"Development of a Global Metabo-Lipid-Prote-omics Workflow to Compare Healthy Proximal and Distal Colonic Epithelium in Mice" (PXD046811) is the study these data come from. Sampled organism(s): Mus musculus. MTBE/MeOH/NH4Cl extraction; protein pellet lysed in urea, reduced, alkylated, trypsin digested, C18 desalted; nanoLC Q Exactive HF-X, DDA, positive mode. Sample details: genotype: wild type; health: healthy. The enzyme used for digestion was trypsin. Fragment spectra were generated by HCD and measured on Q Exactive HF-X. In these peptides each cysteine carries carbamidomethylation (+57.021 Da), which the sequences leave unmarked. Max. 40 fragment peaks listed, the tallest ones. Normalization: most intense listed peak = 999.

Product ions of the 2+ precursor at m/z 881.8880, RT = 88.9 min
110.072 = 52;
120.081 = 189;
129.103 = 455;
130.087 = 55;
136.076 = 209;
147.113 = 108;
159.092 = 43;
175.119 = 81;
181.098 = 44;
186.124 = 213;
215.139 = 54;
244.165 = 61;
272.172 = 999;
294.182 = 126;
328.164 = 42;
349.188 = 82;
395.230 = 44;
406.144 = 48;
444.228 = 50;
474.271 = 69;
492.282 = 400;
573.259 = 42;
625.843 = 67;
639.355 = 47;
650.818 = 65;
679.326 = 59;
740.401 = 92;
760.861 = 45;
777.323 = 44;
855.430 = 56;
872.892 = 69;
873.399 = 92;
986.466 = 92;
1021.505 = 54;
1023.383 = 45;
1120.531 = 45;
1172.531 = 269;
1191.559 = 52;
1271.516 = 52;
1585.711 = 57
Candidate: [Gln->pyro-Glu]-QMYGKGEMDTFPTFK (fairly high, 90%)
Modifications: cyclisation to pyroglutamate on the N-terminus; Monoisotopic mass: 1761.7742 Da; Error: -7.2 ppm; Source protein: ATP synthase peripheral stalk subunit F6, mitochondrial (Atp5pf, P97450); Residues: 80-94; Protein's organism: Mus musculus; Neutral mass: 1761.761 Da; Residues whose order the peaks leave open: Q1-M2, G6-E7
Ion assignments:
110.072 = 52 "?";
120.081 = 189 "Imm-F";
129.103 = 455 "y1-18";
130.087 = 55 "y1-17";
136.076 = 209 "Imm-Y";
147.113 = 108 "y1";
159.092 = 43 "?";
175.119 = 81 "?";
181.098 = 44 "?";
186.124 = 213 "int GK";
215.139 = 54 "?";
244.165 = 61 "?";
272.172 = 999 "?";
294.182 = 126 "y2";
328.164 = 42 "?";
349.188 = 82 "int YGK";
395.230 = 44 "y3";
406.144 = 48 "b3";
444.228 = 50 "?";
474.271 = 69 "y4-18";
492.282 = 400 "y4";
573.259 = 42 "?";
625.843 = 67 "?";
639.355 = 47 "y5";
650.818 = 65 "y11^2+";
679.326 = 59 "y12^2+";
740.401 = 92 "y6";
760.861 = 45 "y13^2+";
777.323 = 44 "b7";
855.430 = 56 "y7";
872.892 = 69 "parent-18^2+";
873.399 = 92 "parent-18^2+ 13C";
986.466 = 92 "y8";
1021.505 = 54 "?";
1023.383 = 45 "b9";
1120.531 = 45 "?";
1172.531 = 269 "y10";
1191.559 = 52 "?";
1271.516 = 52 "b11";
1585.711 = 57 "?"